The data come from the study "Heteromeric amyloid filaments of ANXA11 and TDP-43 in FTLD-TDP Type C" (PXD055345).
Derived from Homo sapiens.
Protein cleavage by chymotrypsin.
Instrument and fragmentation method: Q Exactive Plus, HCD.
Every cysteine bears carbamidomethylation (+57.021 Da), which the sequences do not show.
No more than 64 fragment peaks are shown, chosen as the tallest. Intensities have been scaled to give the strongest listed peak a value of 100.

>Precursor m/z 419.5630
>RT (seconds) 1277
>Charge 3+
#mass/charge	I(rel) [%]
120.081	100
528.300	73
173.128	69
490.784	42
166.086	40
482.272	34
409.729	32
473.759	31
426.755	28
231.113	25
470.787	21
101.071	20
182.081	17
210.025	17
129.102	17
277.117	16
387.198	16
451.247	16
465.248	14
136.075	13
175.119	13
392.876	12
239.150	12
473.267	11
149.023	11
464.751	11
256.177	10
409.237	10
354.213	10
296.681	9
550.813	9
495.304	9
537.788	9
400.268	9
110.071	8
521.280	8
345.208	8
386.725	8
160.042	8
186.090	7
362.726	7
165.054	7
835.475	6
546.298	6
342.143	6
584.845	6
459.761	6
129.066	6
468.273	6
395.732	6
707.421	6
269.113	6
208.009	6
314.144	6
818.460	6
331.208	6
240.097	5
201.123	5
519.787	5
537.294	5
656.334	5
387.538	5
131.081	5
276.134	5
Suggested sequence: VRKPPEQQQF
How sure: 99%
Modifications: none | Molecular formula: C56H89N17O16 | Theoretical neutral mass: 1255.6673 Da | Matched intensity: 38% | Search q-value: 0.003 | Protein: Double-stranded RNA-specific editase B2 (ADARB2, Q9NS39) | Position in protein: 726-735 | Taxon: Homo sapiens
Assignments: 166.086 is y1, 256.177 is b2, 707.421 is b6, 354.213 is b6++, 835.475 is b7, 482.272 is b8++, 546.298 is b9++, 276.134 is y2-H2O, 277.117 is y2-NH3, 239.150 is b2-NH3, 120.081 is b2-NH3++, 345.208 is b6-H2O++, 409.237 is b7-H2O++, 409.729 is b7-NH3++, 473.267 is b8-H2O++, 473.759 is b8-NH3++, 537.294 is b9-H2O++, 537.788 is b9-NH3++, 101.071 is imm Q